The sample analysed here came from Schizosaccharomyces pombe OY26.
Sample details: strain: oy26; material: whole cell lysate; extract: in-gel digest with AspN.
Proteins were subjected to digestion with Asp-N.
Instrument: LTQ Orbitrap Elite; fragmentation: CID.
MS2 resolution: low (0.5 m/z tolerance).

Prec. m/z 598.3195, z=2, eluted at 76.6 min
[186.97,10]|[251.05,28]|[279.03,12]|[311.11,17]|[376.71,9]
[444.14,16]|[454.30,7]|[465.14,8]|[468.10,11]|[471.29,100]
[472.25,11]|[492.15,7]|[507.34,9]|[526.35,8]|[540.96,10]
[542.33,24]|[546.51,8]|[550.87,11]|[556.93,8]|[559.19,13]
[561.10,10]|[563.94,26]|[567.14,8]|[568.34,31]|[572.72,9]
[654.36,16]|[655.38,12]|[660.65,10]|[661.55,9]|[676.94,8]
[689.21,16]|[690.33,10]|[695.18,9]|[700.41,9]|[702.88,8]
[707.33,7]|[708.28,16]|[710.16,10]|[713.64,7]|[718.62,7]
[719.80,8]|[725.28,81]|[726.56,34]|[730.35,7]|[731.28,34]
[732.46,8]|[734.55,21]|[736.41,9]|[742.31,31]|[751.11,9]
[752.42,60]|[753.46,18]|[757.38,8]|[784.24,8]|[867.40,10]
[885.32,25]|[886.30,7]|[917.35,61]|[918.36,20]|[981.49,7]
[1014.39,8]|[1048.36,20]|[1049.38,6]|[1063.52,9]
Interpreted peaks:
- y4, 471.29
- b7, 725.28
- y7, 752.42
- y5, 542.33
- y7 iso1, 753.46
- b3-H2O, 311.11
- b6, 654.36
- b4, 444.14
- b7-NH3, 708.28
- y6, 655.38
- y4 iso1, 472.25
- y10++, 540.96
- y8, 867.40
- y7++, 376.71
- b10, 1063.52
- y4-NH3, 454.30
- y9, 981.49
- b7-H2O, 707.33
Best hit: DVNDPLAPKLN
Certainty: confident, 99%
Elemental formula: C52H86N14O18; Error: -0.0 ppm; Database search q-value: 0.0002; Protein's organism: Schizosaccharomyces pombe; Observed mass: 1194.624 Da